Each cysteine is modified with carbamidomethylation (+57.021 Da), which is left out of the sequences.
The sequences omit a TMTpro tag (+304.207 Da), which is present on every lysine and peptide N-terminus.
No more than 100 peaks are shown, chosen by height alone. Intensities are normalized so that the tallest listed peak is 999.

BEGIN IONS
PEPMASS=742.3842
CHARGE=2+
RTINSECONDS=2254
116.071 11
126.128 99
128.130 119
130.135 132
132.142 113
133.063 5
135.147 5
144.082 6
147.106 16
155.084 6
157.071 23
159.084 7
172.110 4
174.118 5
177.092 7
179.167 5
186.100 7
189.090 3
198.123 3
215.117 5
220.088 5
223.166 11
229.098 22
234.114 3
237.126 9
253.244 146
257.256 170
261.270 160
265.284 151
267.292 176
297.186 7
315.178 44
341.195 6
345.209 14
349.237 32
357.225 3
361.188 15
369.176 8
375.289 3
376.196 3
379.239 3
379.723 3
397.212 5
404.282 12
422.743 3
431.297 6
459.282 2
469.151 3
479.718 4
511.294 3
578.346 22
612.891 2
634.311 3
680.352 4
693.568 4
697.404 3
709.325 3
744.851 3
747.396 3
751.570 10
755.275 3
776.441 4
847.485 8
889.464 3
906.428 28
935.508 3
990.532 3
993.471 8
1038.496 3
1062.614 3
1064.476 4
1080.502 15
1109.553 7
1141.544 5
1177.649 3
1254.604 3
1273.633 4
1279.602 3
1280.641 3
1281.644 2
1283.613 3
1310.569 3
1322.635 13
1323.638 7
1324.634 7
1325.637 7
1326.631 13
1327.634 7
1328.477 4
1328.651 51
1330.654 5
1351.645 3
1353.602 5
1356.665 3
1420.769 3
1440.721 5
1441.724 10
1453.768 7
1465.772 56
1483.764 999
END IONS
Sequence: VSSPTASSSSGGR 0.60
Precursor neutral mass: 1482.754 Da
Identified fragments:
126.13 reporter
128.13 reporter
130.14 reporter
132.14 reporter
135.15 reporter
215.12 y(2)-NH3
376.20 y(4)
404.28 b(1)
578.35 b(3)
776.44 b(5)
847.49 b(6)
906.43 y(10)
993.47 y(11)
1080.50 y(12)
1483.76 precursor

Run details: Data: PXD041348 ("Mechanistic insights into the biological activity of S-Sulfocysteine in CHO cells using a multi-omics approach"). The biological material was derived from Cricetulus griseus. The digesting enzyme was trypsin. Data were collected on timsTOF Pro.